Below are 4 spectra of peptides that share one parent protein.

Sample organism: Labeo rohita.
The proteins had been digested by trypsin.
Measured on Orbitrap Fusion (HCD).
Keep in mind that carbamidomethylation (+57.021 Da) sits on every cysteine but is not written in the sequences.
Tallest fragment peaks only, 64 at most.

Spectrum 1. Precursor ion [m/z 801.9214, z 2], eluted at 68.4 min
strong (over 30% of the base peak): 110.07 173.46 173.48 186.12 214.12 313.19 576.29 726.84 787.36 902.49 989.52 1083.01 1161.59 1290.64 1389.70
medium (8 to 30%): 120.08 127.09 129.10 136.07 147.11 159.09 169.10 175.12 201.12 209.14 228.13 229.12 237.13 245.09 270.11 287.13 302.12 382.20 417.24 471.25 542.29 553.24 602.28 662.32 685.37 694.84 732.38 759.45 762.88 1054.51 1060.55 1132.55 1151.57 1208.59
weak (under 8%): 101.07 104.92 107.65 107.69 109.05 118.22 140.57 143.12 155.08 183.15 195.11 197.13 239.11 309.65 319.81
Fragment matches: 175.12 -> y1 | 417.24 -> y3 | 732.38 -> y6 | 902.49 -> y8 | 989.52 -> y9 | 1060.55 -> y10 | 1161.59 -> y11 | 1290.64 -> y12 | 1389.70 -> y13 | 214.12 -> b2 | 313.19 -> b3 | 287.13 -> y2-17 | 186.12 -> a2
Peptide: NVVETASGITVDIER [high]

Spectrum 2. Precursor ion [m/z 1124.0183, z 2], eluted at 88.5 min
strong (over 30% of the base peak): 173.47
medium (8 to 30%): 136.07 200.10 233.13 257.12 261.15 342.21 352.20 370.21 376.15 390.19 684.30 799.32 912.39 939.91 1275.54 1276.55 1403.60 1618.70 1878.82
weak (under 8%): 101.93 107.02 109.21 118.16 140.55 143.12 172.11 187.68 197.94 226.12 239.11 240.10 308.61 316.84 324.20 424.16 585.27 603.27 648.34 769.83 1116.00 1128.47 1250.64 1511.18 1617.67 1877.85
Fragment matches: 261.15 -> y2 | 390.19 -> y3 | 684.30 -> y5 | 799.32 -> y6 | 1128.47 -> y9 | 1275.54 -> y10 | 1403.60 -> y11 | 200.10 -> b2 | 257.12 -> b3 | 370.21 -> b4 | 239.11 -> b3-18 | 240.10 -> b3-17 | 352.20 -> b4-18 | 172.11 -> a2 | 342.21 -> a4 | 376.15 -> PYD internal | 603.27 -> PYDVQ internal | 136.07 -> imm(Y) | 1276.55 -> y10 isotope
Peptide: QAGLPYDVQFTDIDYMENK [high]

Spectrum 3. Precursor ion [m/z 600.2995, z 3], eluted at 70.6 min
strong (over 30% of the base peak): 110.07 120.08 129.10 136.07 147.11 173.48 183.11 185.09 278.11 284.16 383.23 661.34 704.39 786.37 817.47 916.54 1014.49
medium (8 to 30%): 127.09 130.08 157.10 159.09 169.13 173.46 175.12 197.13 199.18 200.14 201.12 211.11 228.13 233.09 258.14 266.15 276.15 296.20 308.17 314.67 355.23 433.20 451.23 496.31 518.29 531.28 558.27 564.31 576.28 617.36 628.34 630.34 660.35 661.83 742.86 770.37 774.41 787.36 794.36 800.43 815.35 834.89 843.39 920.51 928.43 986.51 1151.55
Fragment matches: 147.11 -> y1 | 276.15 -> y2 | 770.37 -> y6 | 1014.49 -> y8 | 1151.55 -> y9 | 576.28 -> y9^2+ | 742.86 -> y12^2+ | 786.37 -> y13^2+ | 843.39 -> y14^2+ | 228.13 -> b2 | 129.10 -> y1-18 | 130.08 -> y1-17 | 258.14 -> y2-18 | 834.89 -> y14-17^2+ | 211.11 -> b2-17 | 200.14 -> a2 | 308.17 -> GLH internal | 110.07 -> imm(H) | 120.08 -> imm(F) | 136.07 -> imm(Y)
Peptide: LNSYGLHPFYMSLEK [high]

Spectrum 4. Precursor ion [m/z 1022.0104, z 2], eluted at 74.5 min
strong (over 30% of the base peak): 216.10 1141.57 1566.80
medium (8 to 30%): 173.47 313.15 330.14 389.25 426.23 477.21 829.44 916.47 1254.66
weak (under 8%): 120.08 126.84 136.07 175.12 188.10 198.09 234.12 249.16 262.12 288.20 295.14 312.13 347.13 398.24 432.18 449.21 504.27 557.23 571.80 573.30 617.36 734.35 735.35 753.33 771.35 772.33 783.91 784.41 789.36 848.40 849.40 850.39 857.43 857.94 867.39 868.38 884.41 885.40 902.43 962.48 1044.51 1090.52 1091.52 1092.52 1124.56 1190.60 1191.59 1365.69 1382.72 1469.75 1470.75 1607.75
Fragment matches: 175.12 -> y1 | 288.20 -> y2 | 389.25 -> y3 | 504.27 -> y4 | 617.36 -> y5 | 829.44 -> y7 | 916.47 -> y8 | 1044.51 -> y9 | 1141.57 -> y10 | 1254.66 -> y11 | 1382.72 -> y12 | 1469.75 -> y13 | 1566.80 -> y14 | 783.91 -> y14^2+ | 216.10 -> b2 | 330.14 -> b3 | 477.21 -> b4 | 902.43 -> b8 | 1124.56 -> y10-17 | 1365.69 -> y12-17 | 198.09 -> b2-18 | 312.13 -> b3-18 | 557.23 -> b5-17 | 884.41 -> b8-18 | 885.40 -> b8-17 | 188.10 -> a2 | 449.21 -> a4 | 234.12 -> NF-28 internal | 262.12 -> NF internal | 295.14 -> PSQ-18 internal | 313.15 -> PSQ internal | 426.23 -> PSQL internal | 120.08 -> imm(F) | 784.41 -> y14^2+ isotope | 1470.75 -> y13 isotope
Peptide: NTNFPSQLPQSPDIDTLR [high]

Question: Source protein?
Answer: alpha-glucosidase (ROHU_027176, A0A498MAV4).